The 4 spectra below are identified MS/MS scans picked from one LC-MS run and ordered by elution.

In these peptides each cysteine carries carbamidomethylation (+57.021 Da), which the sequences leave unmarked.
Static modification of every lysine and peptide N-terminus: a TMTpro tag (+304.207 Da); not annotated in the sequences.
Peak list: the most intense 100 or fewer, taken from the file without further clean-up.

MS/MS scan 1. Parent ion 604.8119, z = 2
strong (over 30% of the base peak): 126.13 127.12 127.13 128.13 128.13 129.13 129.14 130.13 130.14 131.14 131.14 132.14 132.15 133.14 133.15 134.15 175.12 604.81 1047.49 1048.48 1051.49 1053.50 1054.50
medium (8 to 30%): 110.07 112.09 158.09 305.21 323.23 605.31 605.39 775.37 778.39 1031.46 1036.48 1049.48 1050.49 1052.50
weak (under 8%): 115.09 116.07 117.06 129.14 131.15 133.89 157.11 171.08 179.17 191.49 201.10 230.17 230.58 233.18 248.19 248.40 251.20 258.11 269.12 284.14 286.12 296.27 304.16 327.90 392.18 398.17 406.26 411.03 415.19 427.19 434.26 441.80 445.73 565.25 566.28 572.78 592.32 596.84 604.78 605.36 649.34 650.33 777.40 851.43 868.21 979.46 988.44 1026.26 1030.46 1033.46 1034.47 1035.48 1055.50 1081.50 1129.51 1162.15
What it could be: {"EGTGQQER": "98%"}
Explained intensity: 69%
Cleavages seen: 6 of 7
Source protein: La-related protein 1 (LARP1, Q6PKG0)
Fragment matches:
112.09 → imm(R-17)
126.13 → tag reporter
127.12 → tag reporter
127.13 → tag reporter
128.13 → tag reporter
128.13 → tag reporter
129.13 → tag reporter
129.14 → tag reporter
129.14 → tag reporter
130.13 → tag reporter
130.14 → tag reporter
131.14 → tag reporter
131.14 → tag reporter
131.15 → tag reporter
132.14 → tag reporter
132.15 → tag reporter
133.14 → tag reporter
133.15 → tag reporter
134.15 → tag reporter
157.11 → y1-18
158.09 → y1-17
175.12 → y1
304.16 → y2
305.21 → intact tag
406.26 → a1
415.19 → y3-17
434.26 → b1
592.32 → b3
604.81 → precursor^2
605.31 → precursor^2 iso1
649.34 → b4
775.37 → y7
777.40 → b5

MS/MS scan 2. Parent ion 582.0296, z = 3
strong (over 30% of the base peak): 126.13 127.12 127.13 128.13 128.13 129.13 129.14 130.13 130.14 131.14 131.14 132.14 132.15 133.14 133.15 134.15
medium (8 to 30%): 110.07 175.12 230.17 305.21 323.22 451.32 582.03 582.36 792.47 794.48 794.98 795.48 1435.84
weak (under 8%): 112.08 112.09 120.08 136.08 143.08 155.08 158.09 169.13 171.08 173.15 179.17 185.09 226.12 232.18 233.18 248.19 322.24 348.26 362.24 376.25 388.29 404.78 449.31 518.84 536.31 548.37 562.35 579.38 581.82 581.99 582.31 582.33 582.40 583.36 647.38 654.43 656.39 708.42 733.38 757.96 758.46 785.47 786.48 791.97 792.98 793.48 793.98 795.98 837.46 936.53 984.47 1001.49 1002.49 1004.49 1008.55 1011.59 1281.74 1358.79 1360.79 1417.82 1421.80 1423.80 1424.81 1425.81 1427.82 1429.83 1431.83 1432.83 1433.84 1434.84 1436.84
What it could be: {"AKVEEQK": "90%"}
Explained intensity: 78%
Cleavages seen: 6 of 6
Source protein: Caldesmon (CALD1, Q05682)
Fragment matches:
126.13 → tag reporter
127.12 → tag reporter
127.13 → tag reporter
128.13 → tag reporter
128.13 → tag reporter
129.13 → tag reporter
129.14 → tag reporter
130.13 → tag reporter
130.14 → tag reporter
131.14 → tag reporter
131.14 → tag reporter
132.14 → tag reporter
132.15 → tag reporter
133.14 → tag reporter
133.15 → tag reporter
134.15 → tag reporter
305.21 → intact tag
348.26 → a1
376.25 → b1
404.78 → b2^2
451.32 → y1
518.84 → b4^2
562.35 → y2-17
579.38 → y2
582.03 → precursor^3
582.36 → precursor^3 iso1
647.38 → b6^2
708.42 → y3
837.46 → y4
936.53 → y5

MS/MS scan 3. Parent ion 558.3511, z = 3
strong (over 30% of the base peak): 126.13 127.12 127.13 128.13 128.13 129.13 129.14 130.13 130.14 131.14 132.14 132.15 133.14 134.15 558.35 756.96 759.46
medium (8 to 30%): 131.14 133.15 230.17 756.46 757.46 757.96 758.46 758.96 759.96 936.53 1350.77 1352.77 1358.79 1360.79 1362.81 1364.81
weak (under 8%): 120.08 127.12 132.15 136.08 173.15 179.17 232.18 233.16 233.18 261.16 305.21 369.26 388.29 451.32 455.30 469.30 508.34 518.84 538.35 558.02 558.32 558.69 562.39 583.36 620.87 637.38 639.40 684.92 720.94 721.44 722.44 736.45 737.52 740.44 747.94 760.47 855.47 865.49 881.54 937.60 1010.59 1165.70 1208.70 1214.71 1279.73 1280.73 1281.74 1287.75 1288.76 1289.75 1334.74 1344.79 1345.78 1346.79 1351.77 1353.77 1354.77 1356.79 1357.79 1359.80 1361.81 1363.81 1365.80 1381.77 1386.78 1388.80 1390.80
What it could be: {"KAEVEGK": "90%"}
Explained intensity: 72%
Cleavages seen: 6 of 6
Source protein: Heterogeneous nuclear ribonucleoprotein U (HNRNPU, Q00839)
Fragment matches:
126.13 → tag reporter
127.12 → tag reporter
127.12 → tag reporter
127.13 → tag reporter
128.13 → tag reporter
128.13 → tag reporter
129.13 → tag reporter
129.14 → tag reporter
130.13 → tag reporter
130.14 → tag reporter
131.14 → tag reporter
131.14 → tag reporter
132.14 → tag reporter
132.15 → tag reporter
132.15 → tag reporter
133.14 → tag reporter
133.15 → tag reporter
134.15 → tag reporter
305.21 → intact tag
369.26 → b1^2
451.32 → y1
469.30 → b3^2
508.34 → y2
518.84 → b4^2
558.35 → precursor^3
558.69 → precursor^3 iso1
583.36 → b5^2
637.38 → y3
736.45 → y4
737.52 → b1
865.49 → y5
936.53 → y6
937.60 → b3
1165.70 → b5

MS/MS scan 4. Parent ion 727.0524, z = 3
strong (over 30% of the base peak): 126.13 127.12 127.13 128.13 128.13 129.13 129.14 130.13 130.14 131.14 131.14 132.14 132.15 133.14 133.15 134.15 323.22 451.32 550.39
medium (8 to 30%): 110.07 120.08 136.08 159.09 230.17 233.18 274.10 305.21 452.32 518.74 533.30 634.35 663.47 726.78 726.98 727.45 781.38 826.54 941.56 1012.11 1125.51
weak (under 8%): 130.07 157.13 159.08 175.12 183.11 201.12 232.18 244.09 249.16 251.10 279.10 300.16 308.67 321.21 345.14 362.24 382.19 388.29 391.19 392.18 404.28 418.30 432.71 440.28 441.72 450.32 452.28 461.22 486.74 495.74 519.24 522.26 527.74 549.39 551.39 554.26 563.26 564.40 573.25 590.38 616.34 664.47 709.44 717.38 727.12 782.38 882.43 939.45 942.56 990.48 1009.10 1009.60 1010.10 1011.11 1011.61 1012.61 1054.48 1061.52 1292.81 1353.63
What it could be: {"GGNTM[Oxidation]TGDAIDYLVK": "99%"}
Explained intensity: 80%
Cleavages seen: 13 of 14
Source protein: Collagen alpha-1(XII) chain (COL12A1, Q99715)
Fragment matches:
126.13 → tag reporter
127.12 → tag reporter
127.13 → tag reporter
128.13 → tag reporter
128.13 → tag reporter
129.13 → tag reporter
129.14 → tag reporter
130.13 → tag reporter
130.14 → tag reporter
131.14 → tag reporter
131.14 → tag reporter
132.14 → tag reporter
132.15 → tag reporter
133.14 → tag reporter
133.15 → tag reporter
134.15 → tag reporter
136.08 → imm(Y)
244.09 → int GDA
274.10 → int TGD
300.16 → int DAI
305.21 → intact tag
345.14 → int TGDA
362.24 → b1
392.18 → int IDY
451.32 → y1
452.32 → y1 iso1
533.30 → b3
550.39 → y2
551.39 → y2 iso1
616.34 → b4-18
634.35 → b4
663.47 → y3
664.47 → y3 iso1
717.38 → b5-64
781.38 → b5
782.38 → b5 iso1
826.54 → y4
882.43 → b6
939.45 → b7
941.56 → y5
942.56 → y5 iso1
990.48 → b8-64
1054.48 → b8
1061.52 → b9-64
1125.51 → b9
1353.63 → b11

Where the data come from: The sample derives from Homo sapiens. The enzyme used for digestion was trypsin. Tandem mass spectra were obtained on Orbitrap Exploris 480 by means of HCD fragmentation.